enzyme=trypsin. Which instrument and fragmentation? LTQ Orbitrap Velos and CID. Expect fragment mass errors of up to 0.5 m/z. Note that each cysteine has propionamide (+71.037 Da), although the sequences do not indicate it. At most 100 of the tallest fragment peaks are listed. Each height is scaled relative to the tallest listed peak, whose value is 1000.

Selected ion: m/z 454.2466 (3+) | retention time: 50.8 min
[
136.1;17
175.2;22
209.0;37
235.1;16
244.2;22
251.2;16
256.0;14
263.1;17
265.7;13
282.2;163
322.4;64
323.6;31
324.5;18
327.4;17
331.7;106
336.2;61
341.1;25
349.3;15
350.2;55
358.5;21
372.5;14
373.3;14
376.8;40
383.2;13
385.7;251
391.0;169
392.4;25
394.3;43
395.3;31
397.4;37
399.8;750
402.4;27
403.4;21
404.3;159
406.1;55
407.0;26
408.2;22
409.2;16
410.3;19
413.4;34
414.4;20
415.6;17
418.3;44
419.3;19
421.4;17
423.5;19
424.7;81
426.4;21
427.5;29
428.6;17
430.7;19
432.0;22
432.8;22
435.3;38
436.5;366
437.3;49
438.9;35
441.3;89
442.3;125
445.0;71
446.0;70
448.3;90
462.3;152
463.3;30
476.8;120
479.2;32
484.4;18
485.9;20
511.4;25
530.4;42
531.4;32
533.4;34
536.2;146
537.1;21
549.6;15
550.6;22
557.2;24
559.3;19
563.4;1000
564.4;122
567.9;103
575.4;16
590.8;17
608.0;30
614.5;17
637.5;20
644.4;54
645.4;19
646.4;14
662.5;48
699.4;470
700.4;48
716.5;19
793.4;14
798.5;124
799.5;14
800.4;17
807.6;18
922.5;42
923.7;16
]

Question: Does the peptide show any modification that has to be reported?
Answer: No modification to report.

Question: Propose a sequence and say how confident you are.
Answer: AHLVDYVTAFPK
Confidence: high, 99%

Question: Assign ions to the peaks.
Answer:
  244.2 y2
  462.3 y4
  563.4 y5
  282.2 y5(2+)
  662.5 y6
  331.7 y6(2+)
  413.4 y7(2+)
  209.0 b2
  536.2 b5
  699.4 b6
  350.2 b6(2+)
  798.5 b7
  399.8 b7(2+)
  485.9 b9(2+)
  608.0 b11(2+)
  644.4 y6-H2O
  922.5 y8-H2O
  567.9 y10-H2O(2+)
  391.0 b7-H2O(2+)
  441.3 b8-H2O(2+)
  476.8 b9-H2O(2+)
  448.3 precursor-H2O(3+)
  463.3 y4 iso1
  537.1 b5 iso1
  564.4 y5 iso1
  645.4 y6-H2O iso1
  700.4 b6 iso1
  799.5 b7 iso1
  923.7 y8-H2O iso1